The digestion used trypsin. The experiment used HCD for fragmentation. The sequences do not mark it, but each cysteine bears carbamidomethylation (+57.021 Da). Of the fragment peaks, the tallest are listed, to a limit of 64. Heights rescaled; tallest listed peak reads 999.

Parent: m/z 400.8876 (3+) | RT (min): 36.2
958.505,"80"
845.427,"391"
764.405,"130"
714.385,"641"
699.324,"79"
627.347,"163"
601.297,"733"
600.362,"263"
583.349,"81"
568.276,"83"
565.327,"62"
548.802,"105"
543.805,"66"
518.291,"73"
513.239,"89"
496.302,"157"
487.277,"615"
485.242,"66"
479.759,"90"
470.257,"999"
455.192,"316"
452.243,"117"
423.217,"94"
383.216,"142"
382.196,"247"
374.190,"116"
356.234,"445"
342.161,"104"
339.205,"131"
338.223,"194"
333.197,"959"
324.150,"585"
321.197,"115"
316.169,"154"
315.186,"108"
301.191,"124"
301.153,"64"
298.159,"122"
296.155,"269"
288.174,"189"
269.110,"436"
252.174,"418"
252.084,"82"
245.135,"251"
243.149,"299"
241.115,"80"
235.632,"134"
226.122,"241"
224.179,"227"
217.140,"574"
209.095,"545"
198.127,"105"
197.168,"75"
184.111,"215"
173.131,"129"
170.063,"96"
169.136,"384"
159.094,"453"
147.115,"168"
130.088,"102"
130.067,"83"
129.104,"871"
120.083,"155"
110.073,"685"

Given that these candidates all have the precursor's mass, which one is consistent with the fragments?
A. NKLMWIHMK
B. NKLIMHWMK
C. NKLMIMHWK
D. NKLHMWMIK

NKLMIMHWK, listed as C.

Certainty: 0.99
Marked peaks:
m/z 147.115: y_1
m/z 333.197: y_2
m/z 470.257: y_3
m/z 235.632: y_3^2
m/z 601.297: y_4
m/z 301.153: y_4^2
m/z 714.385: y_5
m/z 845.427: y_6
m/z 423.217: y_6^2
m/z 958.505: y_7
m/z 479.759: y_7^2
m/z 543.805: y_8^2
m/z 243.149: b_2
m/z 356.234: b_3
m/z 487.277: b_4
m/z 600.362: b_5
m/z 129.104: y_1-H2O
m/z 130.088: y_1-NH3
m/z 315.186: y_2-H2O
m/z 316.169: y_2-NH3
m/z 226.122: b_2-NH3
m/z 338.223: b_3-H2O
m/z 339.205: b_3-NH3
m/z 217.140: LM-CO internal
m/z 241.115: MH-CO internal
m/z 245.135: LM internal
m/z 269.110: MH internal
m/z 296.155: HW-CO internal
m/z 324.150: HW internal
m/z 382.196: IMH internal
m/z 455.192: MHW internal
m/z 513.239: MIMH internal
m/z 568.276: IMHW internal
m/z 110.073: Imm-H
m/z 159.094: Imm-W